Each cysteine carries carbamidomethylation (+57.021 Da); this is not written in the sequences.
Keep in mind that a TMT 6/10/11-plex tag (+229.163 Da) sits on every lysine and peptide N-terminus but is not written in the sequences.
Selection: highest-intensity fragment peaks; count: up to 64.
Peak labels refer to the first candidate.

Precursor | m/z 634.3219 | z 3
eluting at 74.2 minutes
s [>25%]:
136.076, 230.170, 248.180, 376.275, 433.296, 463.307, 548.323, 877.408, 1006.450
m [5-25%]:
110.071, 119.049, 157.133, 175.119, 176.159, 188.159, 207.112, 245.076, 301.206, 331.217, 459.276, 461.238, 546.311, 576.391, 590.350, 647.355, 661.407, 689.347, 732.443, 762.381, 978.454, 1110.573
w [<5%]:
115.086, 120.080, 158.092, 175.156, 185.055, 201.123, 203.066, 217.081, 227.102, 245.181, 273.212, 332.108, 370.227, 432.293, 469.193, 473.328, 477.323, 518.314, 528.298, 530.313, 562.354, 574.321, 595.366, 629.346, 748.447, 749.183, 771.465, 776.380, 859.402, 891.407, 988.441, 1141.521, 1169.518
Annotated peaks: 376.275 is y1+ | 433.296 is y2+ | 548.323 is y3+ | 661.407 is y4+ | 732.443 is y5+ | 331.217 is b1+ | 459.276 is b2+ | 546.311 is b3+ | 647.355 is b4+ | 762.381 is b5+ | 877.408 is b6+ | 1006.450 is b7+ | 1169.518 is b8+ | 530.313 is y3-H2O+ | 528.298 is b3-H2O+ | 629.346 is b4-H2O+ | 859.402 is b6-H2O+ | 988.441 is b7-H2O+ | 518.314 is a3+ | 978.454 is a7+ | 1141.521 is a8+ | 217.081 is internal TD | 245.076 is internal DE | 332.108 is internal TDD | 136.076 is immonium Y | 230.170 is tag ion
Possible peptides: {"TQSTDDEYALDGK": 0.99}
Elemental formula: C75[13C]8H131N17[15N]2O31; Calculated mass: 1899.9467 Da; Error: -1.5 ppm; Matched intensity: 66%; Backbone bonds with an ion: 12 of 12; Order not fixed by the main ion series: none

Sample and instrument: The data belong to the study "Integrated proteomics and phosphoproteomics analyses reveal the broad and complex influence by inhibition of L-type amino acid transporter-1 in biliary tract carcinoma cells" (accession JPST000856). The material is from Homo sapiens. Recorded for this sample: strain: KKU-100; material: biliary tract cancer cells; extract: whole proteome. Proteolytic enzyme: trypsin. Instrument used: Q Exactive.